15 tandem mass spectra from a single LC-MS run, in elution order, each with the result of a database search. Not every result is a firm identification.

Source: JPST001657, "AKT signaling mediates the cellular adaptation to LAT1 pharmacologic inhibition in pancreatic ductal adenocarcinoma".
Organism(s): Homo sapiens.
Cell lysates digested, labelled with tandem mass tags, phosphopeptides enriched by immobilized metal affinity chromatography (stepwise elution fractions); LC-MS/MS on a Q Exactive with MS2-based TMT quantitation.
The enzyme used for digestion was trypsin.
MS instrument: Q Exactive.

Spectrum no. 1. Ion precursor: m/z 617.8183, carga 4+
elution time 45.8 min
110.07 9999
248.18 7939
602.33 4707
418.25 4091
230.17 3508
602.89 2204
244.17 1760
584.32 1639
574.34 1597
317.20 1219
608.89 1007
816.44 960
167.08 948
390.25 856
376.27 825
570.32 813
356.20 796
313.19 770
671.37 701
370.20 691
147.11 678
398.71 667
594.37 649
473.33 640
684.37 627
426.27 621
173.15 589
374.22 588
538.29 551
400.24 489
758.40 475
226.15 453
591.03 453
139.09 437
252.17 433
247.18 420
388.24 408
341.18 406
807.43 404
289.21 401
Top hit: [+229.1629]-STPSHGS[+79.9663]VSSLNSTGSLSPK[+229.1629] [unlikely]; else [+229.1629]-STPSHGSVS[+79.9663]SLNSTGSLSPK[+229.1629] [unlikely]; else [+229.1629]-STPSHGSVSS[+79.9663]LNSTGSLSPK[+229.1629] [unlikely]; else [+229.1629]-STPSHGSVSSLNS[+79.9663]TGSLSPK[+229.1629] [unlikely]
Observed mass: 2467.244 Da
Identified fragments for the first candidate: 110.07 is immonium H, 230.17 is whole tag, 289.21 is a1, 317.20 is b1, 370.20 is b5(2+), 376.27 is y1, 390.25 is a2, 398.71 is b6(2+), 400.24 is b2-H2O, 418.25 is b2, 473.33 is y2, 574.34 is a4, 584.32 is b4-H2O, 602.33 is b4, 816.44 is y15-H3PO4(2+)

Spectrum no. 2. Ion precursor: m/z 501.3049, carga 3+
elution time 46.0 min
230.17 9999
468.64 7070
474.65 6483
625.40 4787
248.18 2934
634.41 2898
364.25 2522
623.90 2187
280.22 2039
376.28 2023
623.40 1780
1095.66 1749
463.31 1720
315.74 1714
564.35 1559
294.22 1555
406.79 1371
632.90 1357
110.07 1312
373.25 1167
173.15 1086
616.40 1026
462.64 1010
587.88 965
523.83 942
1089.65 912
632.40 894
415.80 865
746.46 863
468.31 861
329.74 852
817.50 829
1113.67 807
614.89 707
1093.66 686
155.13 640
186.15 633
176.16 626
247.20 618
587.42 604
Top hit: [+229.1629]-K[+229.1629]AS[+79.9663]LTSK[+229.1629] [probable]
Elemental formula: C55[13C]12H120N12[15N]3O20P
Observed mass: 1500.893 Da
Identified fragments: 230.17 is whole tag, 294.22 is b1(2+), 329.74 is b2(2+), 364.25 is b3-H3PO4(2+), 376.28 is y1, 463.31 is y2, 468.64 is precursor-H3PO4(3+), 564.35 is y3, 587.42 is b1, 746.46 is y5-H3PO4, 817.50 is y6-H3PO4

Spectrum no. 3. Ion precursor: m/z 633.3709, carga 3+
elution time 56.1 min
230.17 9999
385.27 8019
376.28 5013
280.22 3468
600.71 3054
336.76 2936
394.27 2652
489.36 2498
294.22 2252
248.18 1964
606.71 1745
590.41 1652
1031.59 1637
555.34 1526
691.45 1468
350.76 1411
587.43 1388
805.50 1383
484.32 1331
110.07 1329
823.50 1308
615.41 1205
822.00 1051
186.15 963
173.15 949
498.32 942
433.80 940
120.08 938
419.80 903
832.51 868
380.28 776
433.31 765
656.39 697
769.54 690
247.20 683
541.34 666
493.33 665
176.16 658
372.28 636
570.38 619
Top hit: [+229.1629]-K[+229.1629]LS[+79.9663]PENTTLK[+229.1629] [confident]
Elemental formula: C73[13C]12H148N16[15N]3O26P
Observed mass: 1897.091 Da
Identified fragments: 230.17 is whole tag, 294.22 is b1(2+), 350.76 is b2(2+), 376.28 is y1, 385.27 is b3-H3PO4(2+), 433.80 is b4-H3PO4(2+), 489.36 is y2, 498.32 is b5-H3PO4(2+), 555.34 is b6-H3PO4(2+), 587.43 is b1, 590.41 is y3, 600.71 is precursor-H3PO4(3+), 656.39 is b8-H3PO4(2+), 691.45 is y4, 769.54 is b3-H3PO4, 805.50 is y5, 1031.59 is y7

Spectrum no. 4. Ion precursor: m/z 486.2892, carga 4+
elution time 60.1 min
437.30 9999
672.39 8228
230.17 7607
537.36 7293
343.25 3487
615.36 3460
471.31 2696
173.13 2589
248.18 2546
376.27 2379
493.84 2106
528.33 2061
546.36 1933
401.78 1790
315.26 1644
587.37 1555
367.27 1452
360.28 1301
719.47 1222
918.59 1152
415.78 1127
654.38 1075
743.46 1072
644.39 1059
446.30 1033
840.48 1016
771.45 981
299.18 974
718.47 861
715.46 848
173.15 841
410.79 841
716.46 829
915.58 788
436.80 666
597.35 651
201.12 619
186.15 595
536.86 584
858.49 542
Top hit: [+229.1629]-LQGSGVSLAS[+79.9663]K[+229.1629]K[+229.1629] [confident]
Elemental formula: C74[13C]12H152N18[15N]3O26P
Observed mass: 1941.128 Da
Identified fragments: 173.13 is int SL-CO, 201.12 is int SL, 230.17 is whole tag, 315.26 is a1, 343.25 is b1, 367.27 is y2(2+), 376.27 is y1, 401.78 is y3-H3PO4(2+), 437.30 is y4-H3PO4(2+), 471.31 is b2, 493.84 is y5-H3PO4(2+), 528.33 is b3, 537.36 is y6-H3PO4(2+), 587.37 is a4, 597.35 is b4-H2O, 615.36 is b4, 654.38 is b5-H2O, 672.39 is b5, 743.46 is a6, 771.45 is b6, 840.48 is b7-H2O, 858.49 is b7

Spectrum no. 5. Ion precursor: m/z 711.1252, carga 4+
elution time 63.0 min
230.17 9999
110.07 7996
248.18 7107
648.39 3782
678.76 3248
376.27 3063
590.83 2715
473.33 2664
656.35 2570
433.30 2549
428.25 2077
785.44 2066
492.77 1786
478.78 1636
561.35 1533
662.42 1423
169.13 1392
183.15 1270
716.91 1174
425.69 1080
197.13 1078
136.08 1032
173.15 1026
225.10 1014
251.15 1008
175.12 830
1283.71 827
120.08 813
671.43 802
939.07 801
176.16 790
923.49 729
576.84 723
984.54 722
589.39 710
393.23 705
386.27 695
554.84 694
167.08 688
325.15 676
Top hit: [+229.1629]-RTPGNQTPVMPSAS[+79.9663]PILHSQGK[+229.1629] [likely]; else [+229.1629]-RTPGNQTPVMPS[+79.9663]ASPILHSQGK[+229.1629] [unlikely]
Observed mass: 2840.472 Da
Identified fragments for the first candidate: 110.07 is immonium H, 169.13 is int PV-CO, 197.13 is int PV, 225.10 is int HS, 230.17 is whole tag, 251.15 is int LH, 376.27 is y1, 386.27 is b1, 393.23 is y5(2+), 433.30 is y2, 492.77 is b7(2+), 554.84 is y8(2+), 561.35 is y3, 590.83 is b9(2+), 648.39 is y4, 656.35 is b10(2+), 716.91 is y12-H3PO4(2+), 785.44 is y5, 923.49 is b16-H3PO4(2+), 984.54 is b7

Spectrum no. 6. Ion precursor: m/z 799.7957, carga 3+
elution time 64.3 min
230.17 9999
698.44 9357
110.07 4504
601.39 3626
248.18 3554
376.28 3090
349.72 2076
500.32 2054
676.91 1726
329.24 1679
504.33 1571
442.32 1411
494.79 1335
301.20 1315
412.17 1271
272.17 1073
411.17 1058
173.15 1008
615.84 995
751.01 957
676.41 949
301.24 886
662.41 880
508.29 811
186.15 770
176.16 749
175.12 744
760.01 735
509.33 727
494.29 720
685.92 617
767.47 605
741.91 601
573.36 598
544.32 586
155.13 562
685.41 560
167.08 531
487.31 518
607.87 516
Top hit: [+229.1629]-VLMK[+229.1629]S[+79.9663]PSPALHPPQK[+229.1629] [likely]; else [+229.1629]-VLMK[+229.1629]SPS[+79.9663]PALHPPQK[+229.1629] [unlikely]
Observed mass: 2396.365 Da
Identified fragments for the first candidate: 110.07 is immonium H, 230.17 is whole tag, 301.20 is y3(2+), 301.24 is a1, 329.24 is b1, 349.72 is y4(2+), 376.28 is y1, 442.32 is b2, 487.31 is y2-NH3, 500.32 is b5-H3PO4(2+), 504.33 is y2, 573.36 is b3, 601.39 is y3, 676.41 is b9-H3PO4(2+), 698.44 is y4

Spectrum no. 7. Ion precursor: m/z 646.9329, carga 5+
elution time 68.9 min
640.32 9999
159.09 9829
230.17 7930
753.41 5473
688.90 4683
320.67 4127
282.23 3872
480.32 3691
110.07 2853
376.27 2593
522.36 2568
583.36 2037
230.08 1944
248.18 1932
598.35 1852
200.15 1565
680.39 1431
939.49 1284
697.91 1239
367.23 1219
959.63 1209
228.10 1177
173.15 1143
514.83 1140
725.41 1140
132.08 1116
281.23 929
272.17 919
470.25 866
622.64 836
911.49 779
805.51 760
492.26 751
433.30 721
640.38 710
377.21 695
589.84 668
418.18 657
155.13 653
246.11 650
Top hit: [+229.1629]-HGTDLWIDNMSSAVPNHS[+79.9663]PEK[+229.1629]K[+229.1629] [probable]
Elemental formula: C130[13C]12H224N34[15N]3O44PS
Observed mass: 3229.628 Da
Identified fragments: 110.07 is immonium H, 159.09 is immonium W, 228.10 is int SSA-H2O, 230.08 is int DN, 230.17 is whole tag, 246.11 is int SSA, 320.67 is b4(2+), 367.23 is b1, 376.27 is y1, 377.21 is b5(2+), 470.25 is b6(2+), 480.32 is y4(2+), 492.26 is y8(3+), 514.83 is y5-H3PO4(2+), 583.36 is y6-H3PO4(2+), 640.32 is b4, 640.38 is y7-H3PO4(2+), 688.90 is y8-H3PO4(2+), 725.41 is a5, 753.41 is b5, 911.49 is a6, 939.49 is b6, 959.63 is y4

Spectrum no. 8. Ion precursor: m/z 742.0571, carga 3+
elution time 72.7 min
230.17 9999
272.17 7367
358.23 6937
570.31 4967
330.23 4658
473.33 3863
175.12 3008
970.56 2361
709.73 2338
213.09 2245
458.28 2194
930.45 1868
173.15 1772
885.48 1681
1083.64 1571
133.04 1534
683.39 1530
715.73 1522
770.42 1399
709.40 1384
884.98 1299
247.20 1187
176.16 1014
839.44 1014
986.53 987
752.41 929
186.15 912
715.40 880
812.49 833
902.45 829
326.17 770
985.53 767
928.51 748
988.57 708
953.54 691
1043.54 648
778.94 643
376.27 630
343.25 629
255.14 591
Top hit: [+229.1629]-QPDISC[+57.0215]ILGTGGK[+229.1629]S[+79.9663]PR [confident]
Elemental formula: C86[13C]8H161N24[15N]2O31PS
Observed mass: 2223.149 Da
Identified fragments: 133.04 is immonium C(cam), 175.12 is y1, 213.09 is int PD, 230.17 is whole tag, 255.14 is y2-NH3, 272.17 is y2, 326.17 is int PDI, 330.23 is a1, 358.23 is b1, 570.31 is b3, 683.39 is b4, 709.40 is precursor-H3PO4(3+), 709.73 is precursor-H3PO4(3+) M+1, 752.41 is b5-H2O, 770.42 is b5, 778.94 is y13-H3PO4(2+), 812.49 is y6-H3PO4, 884.98 is b13-NH3(2+), 885.48 is b13-NH3(2+) M+1, 902.45 is a6, 930.45 is b6, 970.56 is y8-H3PO4, 1043.54 is b7, 1083.64 is y9-H3PO4

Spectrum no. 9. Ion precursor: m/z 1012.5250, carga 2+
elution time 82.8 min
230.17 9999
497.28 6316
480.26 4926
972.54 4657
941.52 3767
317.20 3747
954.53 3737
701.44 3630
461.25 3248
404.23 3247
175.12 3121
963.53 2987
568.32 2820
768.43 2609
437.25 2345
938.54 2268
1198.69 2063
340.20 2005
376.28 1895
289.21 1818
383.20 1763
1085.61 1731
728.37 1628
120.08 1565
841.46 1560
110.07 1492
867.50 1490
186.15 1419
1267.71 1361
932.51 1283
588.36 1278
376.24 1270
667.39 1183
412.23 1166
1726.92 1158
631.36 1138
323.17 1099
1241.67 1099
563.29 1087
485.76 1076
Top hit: [+229.1629]-SSGPTS[+79.9663]LFAVTVAPPGAR [probable]; else [+229.1629]-SSGPT[+79.9663]SLFAVTVAPPGAR [unlikely]
Elemental formula: C84[13C]4H144N22[15N]O29P
Observed mass: 2023.035 Da
Identified fragments for the first candidate: 120.08 is immonium F, 175.12 is y1, 230.17 is whole tag, 289.21 is a1, 317.20 is b1, 323.17 is int APPG, 376.24 is a2, 383.20 is y4-NH3, 404.23 is b2, 461.25 is b3, 480.26 is y5-NH3, 497.28 is y5, 568.32 is y6, 667.39 is y7, 728.37 is b6-H3PO4, 768.43 is y8, 841.46 is b7-H3PO4, 867.50 is y9, 938.54 is y10, 963.53 is precursor-H3PO4(2+), 1085.61 is y11, 1198.69 is y12, 1267.71 is y13-H3PO4

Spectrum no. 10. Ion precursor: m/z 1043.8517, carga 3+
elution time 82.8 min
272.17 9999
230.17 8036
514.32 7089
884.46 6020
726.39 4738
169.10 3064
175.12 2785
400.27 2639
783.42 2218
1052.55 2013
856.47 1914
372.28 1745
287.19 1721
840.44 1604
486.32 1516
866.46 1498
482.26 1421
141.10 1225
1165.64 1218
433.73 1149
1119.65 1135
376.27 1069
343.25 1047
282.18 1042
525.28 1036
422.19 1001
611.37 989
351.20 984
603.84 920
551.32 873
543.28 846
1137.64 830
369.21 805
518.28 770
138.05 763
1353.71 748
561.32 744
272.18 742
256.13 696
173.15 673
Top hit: [+229.1629]-GLNPDGTPALSTLGGFS[+79.9663]PASK[+229.1629]PSS[+79.9663]PR [possible]; else [+229.1629]-GLNPDGTPALSTLGGFS[+79.9663]PAS[+79.9663]K[+229.1629]PSSPR [unlikely]; else [+229.1629]-GLNPDGTPALSTLGGFS[+79.9663]PASK[+229.1629]PS[+79.9663]SPR [unlikely]
Observed mass: 3128.533 Da
Identified fragments for the first candidate: 141.10 is int PA-CO, 169.10 is int PA, 175.12 is y1, 230.17 is whole tag, 256.13 is int GTP, 272.17 is y2, 282.18 is int PAL, 287.19 is b1, 369.21 is int PALS, 372.28 is a2, 400.27 is b2, 486.32 is a3, 514.32 is b3, 525.28 is y5-H3PO4, 611.37 is b4, 726.39 is b5, 783.42 is b6, 856.47 is a7, 866.46 is b7-H2O, 884.46 is b7, 1052.55 is b9, 1137.64 is a10, 1165.64 is b10, 1353.71 is b12

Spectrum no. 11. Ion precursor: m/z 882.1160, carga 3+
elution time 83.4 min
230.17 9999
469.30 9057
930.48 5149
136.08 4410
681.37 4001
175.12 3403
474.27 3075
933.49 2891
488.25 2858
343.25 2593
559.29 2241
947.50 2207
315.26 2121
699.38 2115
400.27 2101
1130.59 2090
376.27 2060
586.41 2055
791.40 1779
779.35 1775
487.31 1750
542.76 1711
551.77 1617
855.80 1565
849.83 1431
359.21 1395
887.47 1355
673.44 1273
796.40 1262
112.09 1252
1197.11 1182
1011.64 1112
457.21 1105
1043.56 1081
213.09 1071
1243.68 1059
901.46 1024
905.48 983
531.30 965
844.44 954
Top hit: [+229.1629]-LGS[+79.9663]PDYGNSALLSLPGYRPTTR [probable]
Elemental formula: C111[13C]4H184N30[15N]O38P
Observed mass: 2643.326 Da
Identified fragments: 112.09 is immonium R-NH3, 136.08 is immonium Y, 175.12 is y1, 213.09 is int PD, 230.17 is whole tag, 315.26 is a1, 343.25 is b1, 400.27 is b2, 469.30 is b3-H3PO4, 474.27 is y4, 681.37 is b5-H3PO4, 779.35 is b5, 844.44 is b6-H3PO4, 901.46 is b7-H3PO4, 930.48 is y8-NH3, 933.49 is y17(2+), 947.50 is y8, 1043.56 is y9-NH3, 1130.59 is y10-NH3, 1243.68 is y11-NH3

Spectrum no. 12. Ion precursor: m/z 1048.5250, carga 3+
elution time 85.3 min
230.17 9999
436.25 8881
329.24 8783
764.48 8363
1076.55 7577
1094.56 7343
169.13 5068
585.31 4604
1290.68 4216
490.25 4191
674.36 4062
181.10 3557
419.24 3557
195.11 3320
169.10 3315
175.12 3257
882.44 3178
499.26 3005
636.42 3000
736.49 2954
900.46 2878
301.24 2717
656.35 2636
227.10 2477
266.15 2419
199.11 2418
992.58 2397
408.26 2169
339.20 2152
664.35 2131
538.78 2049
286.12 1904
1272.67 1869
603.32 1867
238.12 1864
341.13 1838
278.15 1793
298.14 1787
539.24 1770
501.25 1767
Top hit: [+229.1629]-VPPLQPMGPTC[+57.0215]PTPAPVPPPEAPS[+79.9663]PFR [possible]; else [+229.1629]-VPPLQPMGPTC[+57.0215]PT[+79.9663]PAPVPPPEAPSPFR [unlikely]; else [+229.1629]-VPPLQPMGPT[+79.9663]C[+57.0215]PTPAPVPPPEAPSPFR [unlikely]
Observed mass: 3142.553 Da
Identified fragments for the first candidate: 169.10 is int PA, 175.12 is y1, 181.10 is int PT-H2O, 195.11 is int PP, 199.11 is int PT, 227.10 is int PE, 230.17 is whole tag, 266.15 is int PAP, 286.12 is int PMG, 298.14 is int PEA, 301.24 is a1, 329.24 is b1, 339.20 is int PLQ, 419.24 is y3, 436.25 is int PPLQ, 490.25 is y9-H3PO4(2+), 538.78 is y10-H3PO4(2+), 539.24 is y9(2+), 585.31 is y5-H3PO4, 636.42 is b4, 656.35 is y6-H3PO4, 664.35 is int PPLQPM, 736.49 is a5, 764.48 is b5, 882.44 is y8-H3PO4, 992.58 is b7, 1076.55 is y10-H3PO4, 1272.67 is y12-H3PO4

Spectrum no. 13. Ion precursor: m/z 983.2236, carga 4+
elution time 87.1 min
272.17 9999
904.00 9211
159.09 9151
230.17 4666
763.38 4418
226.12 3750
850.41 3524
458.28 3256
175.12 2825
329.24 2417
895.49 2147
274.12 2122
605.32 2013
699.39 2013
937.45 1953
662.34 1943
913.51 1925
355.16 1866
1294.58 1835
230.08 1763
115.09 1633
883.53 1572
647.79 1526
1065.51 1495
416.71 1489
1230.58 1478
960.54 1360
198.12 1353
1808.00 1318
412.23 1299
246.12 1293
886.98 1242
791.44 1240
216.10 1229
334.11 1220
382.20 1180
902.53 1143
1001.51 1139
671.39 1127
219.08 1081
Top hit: [+229.1629]-VEM[+15.9949]GTSSQNDVDMSWIPQETLNQINK[+229.1629]AS[+79.9663]PR [confident]
Elemental formula: C157[13C]8H268N43[15N]2O59PS2
Observed mass: 3928.865 Da
Identified fragments: 159.09 is immonium W, 175.12 is y1, 198.12 is int PQ-CO, 216.10 is int SQ, 219.08 is int MS, 226.12 is int PQ, 230.08 is int ND, 230.17 is whole tag, 246.12 is int SW-CO, 272.17 is y2, 274.12 is int SW, 329.24 is b1, 334.11 is int EM[+15.9949]G, 355.16 is int PQE, 412.23 is y4-H3PO4, 458.28 is b2, 605.32 is b3, 662.34 is b4, 699.39 is b5-CH4SO, 763.38 is b5, 791.44 is y12-H3PO4(2+), 850.41 is b6, 883.53 is y6-H3PO4, 904.00 is y14-H3PO4(2+), 937.45 is b7, 960.54 is y15-H3PO4(2+), 1001.51 is b8-CH4SO, 1065.51 is b8, 1230.58 is b10-CH4SO, 1294.58 is b10

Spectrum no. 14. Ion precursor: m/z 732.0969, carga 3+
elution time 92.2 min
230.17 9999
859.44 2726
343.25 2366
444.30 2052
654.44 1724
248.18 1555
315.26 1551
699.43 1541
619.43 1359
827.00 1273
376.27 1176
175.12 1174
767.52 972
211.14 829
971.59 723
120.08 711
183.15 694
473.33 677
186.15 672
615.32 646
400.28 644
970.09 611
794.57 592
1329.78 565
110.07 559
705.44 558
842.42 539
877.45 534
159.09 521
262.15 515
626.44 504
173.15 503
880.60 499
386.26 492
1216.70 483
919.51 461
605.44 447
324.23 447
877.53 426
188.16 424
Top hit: [+229.1629]-LTPLILK[+229.1629]PFGNS[+79.9663]ISR [probable]; else [+229.1629]-LTPLILK[+229.1629]PFGNSIS[+79.9663]R [unlikely]
Elemental formula: C93[13C]8H171N22[15N]2O27P
Observed mass: 2193.269 Da
Identified fragments for the first candidate: 120.08 is immonium F, 175.12 is y1, 183.15 is int PL-CO, 211.14 is int PL, 230.17 is whole tag, 262.15 is y2, 315.26 is a1, 324.23 is int PLI, 343.25 is b1, 444.30 is b2, 615.32 is y6-H3PO4, 619.43 is b7(2+), 626.44 is a4, 654.44 is b4, 699.43 is precursor-H3PO4(3+), 767.52 is b5, 794.57 is int PLILK[+229.1629], 827.00 is y13-H3PO4(2+), 859.44 is y8-H3PO4, 877.53 is y14-H3PO4(2+), 880.60 is b6, 1216.70 is y9-H3PO4, 1329.78 is y10-H3PO4

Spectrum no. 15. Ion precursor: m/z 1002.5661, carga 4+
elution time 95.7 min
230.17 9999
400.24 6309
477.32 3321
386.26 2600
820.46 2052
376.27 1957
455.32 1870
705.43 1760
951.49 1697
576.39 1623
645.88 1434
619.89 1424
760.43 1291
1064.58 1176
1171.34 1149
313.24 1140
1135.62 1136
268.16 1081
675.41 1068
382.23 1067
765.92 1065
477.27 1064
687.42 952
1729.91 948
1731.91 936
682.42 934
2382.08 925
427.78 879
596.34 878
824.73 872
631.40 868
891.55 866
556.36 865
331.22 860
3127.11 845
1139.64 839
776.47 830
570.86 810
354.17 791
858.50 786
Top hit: [+229.1629]-TS[+79.9663]PK[+229.1629]PAVVETVTTAK[+229.1629]PQQIQALMDEVTK[+229.1629] [probable]
Elemental formula: C163[13C]16H305N38[15N]4O55PS
Observed mass: 4006.235 Da
Identified fragments: 230.17 is whole tag, 268.16 is int PAV, 331.22 is b1, 354.17 is int PQQ, 376.27 is y1, 400.24 is b2-H3PO4, 427.78 is b4-H3PO4(2+), 455.32 is int PK[+229.1629], 477.32 is y2, 576.39 is y3, 631.40 is int TTAK[+229.1629], 675.41 is b9-H3PO4(2+), 687.42 is y4-H2O, 705.43 is y4, 765.92 is b10-H2O(2+), 820.46 is y5, 951.49 is y6, 1064.58 is y7, 1135.62 is y8, 1139.64 is b15(2+), 1729.91 is y13, 1731.91 is b12-NH3